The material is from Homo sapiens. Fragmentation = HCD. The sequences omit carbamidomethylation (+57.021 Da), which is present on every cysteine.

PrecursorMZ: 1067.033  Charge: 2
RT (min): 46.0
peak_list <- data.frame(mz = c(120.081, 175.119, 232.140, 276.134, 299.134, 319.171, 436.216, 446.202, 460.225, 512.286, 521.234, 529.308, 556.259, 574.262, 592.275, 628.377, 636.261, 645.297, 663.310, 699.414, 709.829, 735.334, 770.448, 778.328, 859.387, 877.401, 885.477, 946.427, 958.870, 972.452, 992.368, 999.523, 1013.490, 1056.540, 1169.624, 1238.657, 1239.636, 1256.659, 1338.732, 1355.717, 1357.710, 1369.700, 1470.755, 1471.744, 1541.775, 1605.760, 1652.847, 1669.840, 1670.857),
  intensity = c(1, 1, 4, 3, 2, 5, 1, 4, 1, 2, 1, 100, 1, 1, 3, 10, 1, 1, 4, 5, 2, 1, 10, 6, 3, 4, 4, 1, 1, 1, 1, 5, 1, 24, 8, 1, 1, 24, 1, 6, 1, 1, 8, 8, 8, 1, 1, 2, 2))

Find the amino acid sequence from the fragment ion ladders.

With a charge of 2+, the precursor at m/z 1067.033 amounts to 2132.051 Da as a neutral molecule.

y series, C-terminal residue first, counted from water plus a proton (19.018):
y1 175.119: +156.101 = R
y2 232.140: +57.021 = G
y3 319.171: +87.031 = S
y5 529.308: +210.137 = a gap (could be L/I + P, in either order)
y6 628.377: +99.069 = V
y7 699.414: +71.037 = A
y8 770.448: +71.034 = A
y9 885.477: +115.029 = D
y10 999.523: +114.046 = N
y11 1056.540: +57.017 = G
y12 1169.624: +113.084 = L/I
y13 1256.659: +87.035 = S
y14 1355.717: +99.058 = V
y15 1470.755: +115.038 = D
y16 1541.775: +71.020 = A
y17 1669.840: +128.065 = Q
The whole peptide (MH+) lies 463.22 above the last y ion, matching unidentified residues

Beginning at a proton (1.007), read the b ions from the N-terminus:
b 592.275: +591.268 = unidentified residues
b 663.310: +71.035 = A
b 778.328: +115.018 = D
b 877.401: +99.073 = V

Partial sequence: [gap 463.22]QADVSLGNDAAV[gap 210.137]SGR. L is written for L/I.

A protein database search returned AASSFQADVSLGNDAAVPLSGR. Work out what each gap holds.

AASSF accounts for the 463.22 gap (calc. 463.207).
PL accounts for the 210.137 gap (calc. 210.137).
Peptide mass: 2132.050 Da (calculated).

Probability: 99%
Labelled peaks: 120.08 immonium F; 175.12 y1; 232.14 y2; 276.13 internal-FQ; 299.13 b4-H2O; 319.17 y3; 446.20 b5-H2O; 512.29 y5-NH3; 529.31 y5; 574.26 b6-H2O; 592.28 b6; 628.38 y6; 645.30 b7-H2O; 663.31 b7; 699.41 y7; 770.45 y8; 778.33 b8; 859.39 b9-H2O; 877.40 b9; 885.48 y9; 946.43 b10-H2O; 999.52 y10; 1056.54 y11; 1169.62 y12; 1238.66 y13-H2O; 1239.64 y13-NH3; 1256.66 y13; 1355.72 y14; 1470.76 y15; 1541.78 y16; 1669.84 y17; 1670.86 y17 isotope